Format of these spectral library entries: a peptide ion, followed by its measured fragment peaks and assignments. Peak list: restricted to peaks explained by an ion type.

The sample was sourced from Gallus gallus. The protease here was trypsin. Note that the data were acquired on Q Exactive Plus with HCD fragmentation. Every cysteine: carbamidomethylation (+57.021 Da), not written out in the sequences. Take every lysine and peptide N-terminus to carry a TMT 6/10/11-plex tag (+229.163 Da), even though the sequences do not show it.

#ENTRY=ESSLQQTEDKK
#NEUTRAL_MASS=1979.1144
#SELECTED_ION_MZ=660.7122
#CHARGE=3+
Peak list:
101.071 ... 67 (immonium Q)
230.170 ... 869 (cleaved tag)
331.216 ... 168 (a1)
359.213 ... 295 (b1)
367.269 ... 999 (y2++)
376.274 ... 202 (y1)
424.782 ... 189 (y3++)
446.245 ... 131 (b2)
489.304 ... 87 (y4++)
505.282 ... 40 (a3)
515.265 ... 50 (b3-H2O)
533.274 ... 251 (b3)
539.829 ... 140 (y5++)
603.857 ... 105 (y6++)
618.365 ... 75 (a4)
628.351 ... 37 (b4-H2O)
646.361 ... 227 (b4)
654.706 ... 206 (p-H2O+++)
655.037 ... 311 (p-NH3+++)
667.886 ... 121 (y7++)
724.428 ... 78 (y8++)
733.530 ... 175 (y2)
767.940 ... 46 (y9++)
768.448 ... 66 (y9++ isotope)
774.419 ... 215 (b5)
802.464 ... 37 (y10-H2O++)
802.933 ... 81 (b10++)
811.459 ... 365 (y10++)
848.572 ... 40 (y3)
874.487 ... 37 (a6)
902.480 ... 102 (b6)
977.597 ... 65 (y4)
1003.526 ... 47 (b7)
1078.641 ... 110 (y5)
1132.568 ... 42 (b8)
1206.699 ... 69 (y6)
1247.596 ... 331 (b9)
$$$$
Confidence: 99%

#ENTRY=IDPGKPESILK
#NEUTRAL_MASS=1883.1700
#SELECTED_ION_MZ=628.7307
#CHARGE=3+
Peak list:
230.170 ... 489 (cleaved tag)
315.260 ... 96 (a1)
343.254 ... 137 (b1)
376.276 ... 151 (y1)
458.280 ... 650 (b2)
485.310 ... 228 (b5++)
489.358 ... 81 (y2)
512.341 ... 39 (int PGK)
598.357 ... 73 (b7++)
689.476 ... 122 (y4)
713.953 ... 999 (y9++)
754.959 ... 58 (b10++)
771.465 ... 95 (y10++)
915.564 ... 291 (y6)
$$$$
Confidence: 99%

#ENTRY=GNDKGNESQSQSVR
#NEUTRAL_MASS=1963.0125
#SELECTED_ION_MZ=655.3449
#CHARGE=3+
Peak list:
175.119 ... 999 (y1)
230.170 ... 825 (cleaved tag)
516.260 ... 593 (b3)
522.798 ... 284 (b6++)
523.296 ... 359 (b6++ isotope)
578.319 ... 392 (b7-H2O++)
587.317 ... 396 (b7++)
649.336 ... 523 (p-H2O+++)
704.367 ... 283 (y6)
724.882 ... 920 (y11++)
738.391 ... 258 (b10++)
791.387 ... 447 (y7)
836.912 ... 252 (b12-H2O++)
845.918 ... 257 (b12++)
895.443 ... 438 (b13++)
$$$$
Confidence: 99%

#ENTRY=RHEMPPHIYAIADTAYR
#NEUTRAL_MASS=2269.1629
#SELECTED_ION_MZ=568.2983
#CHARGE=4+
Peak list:
102.055 ... 45 (immonium E)
110.071 ... 624 (immonium H)
136.076 ... 291 (immonium Y)
158.092 ... 56 (y1-NH3)
175.119 ... 223 (y1)
230.170 ... 416 (cleaved tag)
294.158 ... 54 (b5+++)
326.689 ... 95 (b3++)
372.197 ... 279 (b7+++)
392.210 ... 641 (b4++)
409.892 ... 60 (b8+++)
440.736 ... 330 (b5++)
489.261 ... 400 (b6++)
510.266 ... 413 (y4)
557.792 ... 999 (b7++)
614.332 ... 142 (b8++)
625.297 ... 90 (y5)
695.859 ... 59 (b9++)
696.334 ... 228 (y6)
783.419 ... 65 (b4)
809.418 ... 185 (y7)
880.454 ... 244 (b5)
1043.517 ... 206 (y9)
$$$$
Confidence: 99%

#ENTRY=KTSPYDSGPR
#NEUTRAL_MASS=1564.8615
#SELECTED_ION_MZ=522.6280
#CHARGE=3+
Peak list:
112.087 ... 99 (immonium R-NH3)
136.076 ... 112 (immonium Y)
155.081 ... 38 (int GP)
157.108 ... 30 (y1-H2O)
158.092 ... 129 (y1-NH3)
175.119 ... 248 (y1)
230.170 ... 425 (cleaved tag)
255.145 ... 222 (y2-NH3)
272.172 ... 33 (y2)
294.217 ... 62 (b1++)
312.166 ... 99 (y3-NH3)
329.195 ... 51 (y3)
344.743 ... 89 (b2++)
376.151 ... 44 (int PYD)
388.258 ... 290 (b3++)
398.212 ... 61 (y4-H2O)
399.198 ... 57 (y4-NH3)
416.225 ... 969 (y4)
516.621 ... 35 (p-H2O+++)
518.318 ... 93 (b5++)
531.253 ... 56 (y5)
575.829 ... 999 (b6++)
619.342 ... 117 (b7++)
638.852 ... 76 (b8-H2O++)
647.857 ... 166 (b8++)
694.309 ... 43 (y6)
775.503 ... 57 (b3)
791.367 ... 172 (y7)
878.394 ... 69 (y8)
979.446 ... 81 (y9)
$$$$
Confidence: 99%

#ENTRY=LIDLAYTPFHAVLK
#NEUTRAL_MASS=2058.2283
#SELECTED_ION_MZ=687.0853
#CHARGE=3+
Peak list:
110.071 ... 999 (immonium H)
120.081 ... 110 (immonium F)
136.075 ... 470 (immonium Y)
181.108 ... 66 (int HA-CO)
209.103 ... 217 (int HA)
230.169 ... 483 (cleaved tag)
315.258 ... 74 (a1)
343.253 ... 165 (b1)
376.274 ... 492 (y1)
398.766 ... 240 (y5++)
453.222 ... 78 (int PFHA)
456.337 ... 104 (b2)
489.357 ... 578 (y2)
520.823 ... 62 (y7++)
552.291 ... 77 (int PFHAV)
571.361 ... 485 (b3)
588.426 ... 589 (y3)
659.463 ... 747 (y4)
684.444 ... 310 (b4)
700.892 ... 135 (b10++)
736.407 ... 133 (b11++)
755.483 ... 769 (b5)
796.527 ... 213 (y5)
890.551 ... 97 (a6)
918.547 ... 381 (b6)
1001.573 ... 163 (b7-H2O)
1019.591 ... 337 (b7)
1040.639 ... 136 (y7)
1235.722 ... 85 (a9)
1263.712 ... 159 (b9)
$$$$
Confidence: 99%